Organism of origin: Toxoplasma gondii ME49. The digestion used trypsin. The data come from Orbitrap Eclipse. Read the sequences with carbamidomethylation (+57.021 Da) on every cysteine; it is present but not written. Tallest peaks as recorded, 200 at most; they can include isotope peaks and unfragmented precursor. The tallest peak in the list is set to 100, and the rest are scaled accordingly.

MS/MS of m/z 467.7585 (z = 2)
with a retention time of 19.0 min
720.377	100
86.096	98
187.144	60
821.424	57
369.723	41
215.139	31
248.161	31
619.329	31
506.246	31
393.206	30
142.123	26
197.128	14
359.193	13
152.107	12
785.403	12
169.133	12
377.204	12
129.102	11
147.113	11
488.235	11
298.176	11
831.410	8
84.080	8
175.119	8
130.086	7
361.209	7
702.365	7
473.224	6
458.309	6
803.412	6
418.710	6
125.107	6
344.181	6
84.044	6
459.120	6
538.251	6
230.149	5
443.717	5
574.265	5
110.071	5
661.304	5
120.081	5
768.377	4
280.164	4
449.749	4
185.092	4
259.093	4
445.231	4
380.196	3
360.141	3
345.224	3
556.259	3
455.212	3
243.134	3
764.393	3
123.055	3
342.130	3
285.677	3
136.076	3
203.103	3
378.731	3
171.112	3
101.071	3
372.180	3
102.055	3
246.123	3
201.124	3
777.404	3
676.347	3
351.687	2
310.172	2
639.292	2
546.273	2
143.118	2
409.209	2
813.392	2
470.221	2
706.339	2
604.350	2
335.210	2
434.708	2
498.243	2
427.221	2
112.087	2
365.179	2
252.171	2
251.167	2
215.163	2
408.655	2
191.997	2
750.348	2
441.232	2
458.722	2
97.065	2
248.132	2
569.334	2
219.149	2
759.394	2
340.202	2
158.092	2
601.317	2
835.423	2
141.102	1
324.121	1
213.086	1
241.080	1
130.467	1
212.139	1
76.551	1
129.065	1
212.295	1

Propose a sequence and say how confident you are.
LTTLEETK
Probability correct: 99%
Runners-up: none in contention

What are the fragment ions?
Imm-E-H2O: 84.044
Imm-K-NH3: 84.080
Imm-L/I: 86.096
Imm-E: 102.055
y1-H2O: 129.102
y1-NH3: 130.086
y1: 147.113
int(TT-H2O): 185.092
a2: 187.144
b2-H2O: 197.128
int(TT): 203.103
b2: 215.139
y2-H2O: 230.149
int(EE-H2O): 241.080
int(LE): 243.134
y2: 248.161
int(EE): 259.093
b3-H2O: 298.176
y5²⁺: 310.172
int(EET-H2O): 342.130
int(TLE): 344.181
y6-H2O²⁺: 351.687
y3-H2O: 359.193
int(EET): 360.141
int(LEE): 372.180
y3: 377.204
int(TTLE): 445.231
int(TLEE): 473.224
y4-H2O: 488.235
y4: 506.246
y5-H2O: 601.317
y5: 619.329
y6-H2O: 702.365
y6: 720.377
y7-H2O: 803.412
y7: 821.424

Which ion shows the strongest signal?
m/z 720.377 corresponds to y6, i.e. the last 6 residues (TLEETK), charge 1+.

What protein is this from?
Calcium-dependent protein kinase 1 (CDPK3, A0A125YQG4), residues 377 to 384.

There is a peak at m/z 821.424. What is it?
For m/z 821.424, the assignment is y7: the last 7 residues (TTLEETK), charge 1+.